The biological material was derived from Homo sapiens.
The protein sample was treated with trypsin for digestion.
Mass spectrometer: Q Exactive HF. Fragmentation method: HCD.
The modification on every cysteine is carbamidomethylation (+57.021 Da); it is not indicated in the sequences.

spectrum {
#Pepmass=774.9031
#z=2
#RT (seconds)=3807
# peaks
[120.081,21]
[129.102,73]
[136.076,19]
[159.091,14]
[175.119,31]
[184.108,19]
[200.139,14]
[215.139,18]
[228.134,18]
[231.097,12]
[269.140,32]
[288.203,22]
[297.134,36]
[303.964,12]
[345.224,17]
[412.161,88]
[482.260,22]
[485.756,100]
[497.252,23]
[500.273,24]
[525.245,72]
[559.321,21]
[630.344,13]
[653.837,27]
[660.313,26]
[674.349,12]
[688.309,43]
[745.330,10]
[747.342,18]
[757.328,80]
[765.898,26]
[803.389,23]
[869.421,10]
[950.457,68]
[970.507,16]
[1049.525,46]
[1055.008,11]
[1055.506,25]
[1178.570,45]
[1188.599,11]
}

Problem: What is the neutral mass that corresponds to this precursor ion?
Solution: The calculation (m/z − 1.00728) × 2 returns 1547.792 Da.

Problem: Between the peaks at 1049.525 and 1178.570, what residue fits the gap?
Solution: The peaks are 129.045 apart, matching glutamate (E) with residue mass 129.043.

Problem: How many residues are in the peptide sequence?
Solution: 13 residues.

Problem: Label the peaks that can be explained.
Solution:
  175.119 y_1
  288.203 y_2
  559.321 y_5
  674.349 y_6
  803.389 y_7
  950.457 y_8
  1049.525 y_9
  1178.570 y_10
  653.837 y_11++
  500.273 b_4
  482.260 b_4-H2O
  215.139 a_2
  765.898 parent-H2O++
  120.081 Imm-F

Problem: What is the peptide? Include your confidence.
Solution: ELKEVFEDAAEIR
Posterior probability: 99%

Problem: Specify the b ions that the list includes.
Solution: b4.

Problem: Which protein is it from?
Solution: Nucleolin (NCL, P19338), residues 408 to 420.

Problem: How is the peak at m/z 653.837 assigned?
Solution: Ion y_11++ is the peak at m/z 653.837: the last 11 residues (KEVFEDAAEIR), charge 2+.